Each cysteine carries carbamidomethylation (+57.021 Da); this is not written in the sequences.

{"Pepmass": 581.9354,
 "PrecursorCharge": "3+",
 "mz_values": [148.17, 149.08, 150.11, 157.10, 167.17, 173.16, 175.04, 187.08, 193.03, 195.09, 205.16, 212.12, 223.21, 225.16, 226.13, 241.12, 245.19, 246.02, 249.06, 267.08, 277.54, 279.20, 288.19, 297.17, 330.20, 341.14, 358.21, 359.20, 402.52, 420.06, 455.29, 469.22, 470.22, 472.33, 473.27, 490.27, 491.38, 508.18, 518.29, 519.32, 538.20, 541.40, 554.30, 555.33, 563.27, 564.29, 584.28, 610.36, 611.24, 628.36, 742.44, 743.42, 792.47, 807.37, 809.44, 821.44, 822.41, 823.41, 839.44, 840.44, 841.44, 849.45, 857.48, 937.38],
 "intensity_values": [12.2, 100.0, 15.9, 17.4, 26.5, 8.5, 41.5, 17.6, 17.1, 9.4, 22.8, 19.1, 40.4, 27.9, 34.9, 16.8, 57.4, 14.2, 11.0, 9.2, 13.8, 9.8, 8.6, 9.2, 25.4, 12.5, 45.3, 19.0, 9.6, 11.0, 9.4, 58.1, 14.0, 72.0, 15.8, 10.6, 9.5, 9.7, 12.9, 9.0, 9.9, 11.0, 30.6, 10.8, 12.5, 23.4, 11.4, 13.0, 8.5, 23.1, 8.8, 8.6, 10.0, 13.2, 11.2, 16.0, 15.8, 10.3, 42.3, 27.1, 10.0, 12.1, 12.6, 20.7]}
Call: SHPM[+15.9949]IPQPNSS[+79.9663]PSLR [75%]; SH[+15.9949]PMIPQPNSS[+79.9663]PSLR [20%]
The fragments leave the site open.
Protein match: Protein LNK1 (LNK1, A8MQN2); Protein positions: 580-594
Peaks accounted for (first sequence):
- y1-18, 157.10
- y1, 175.04
- b2, 225.16
- y2, 288.19
- y3-17, 358.21
- y4-17, 455.29
- b4 or y8^2+, 469.22
- y4, 472.33
- y4 iso1, 473.27
- y5-98, 541.40
- a5, 554.30
- b5-18, 564.29
- y6-98, 628.36
- y7-98, 742.44
- b7, 807.37
- y8-98, 839.44
- y8, 937.38

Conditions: This one is from Arabidopsis thaliana. The sample: material: seedlings; medium: half-strength Murashige and Skoog agar with 1% sucrose; setting: 12 h light:12 h dark, 22 °C; treatment: LNK1-HFC bait; genotype: LNK1-HFC in lnk quadruple mutant; time: ZT5. Acquired on Orbitrap Fusion Lumos. Fragment masses are of low resolution, good to about 0.5 m/z.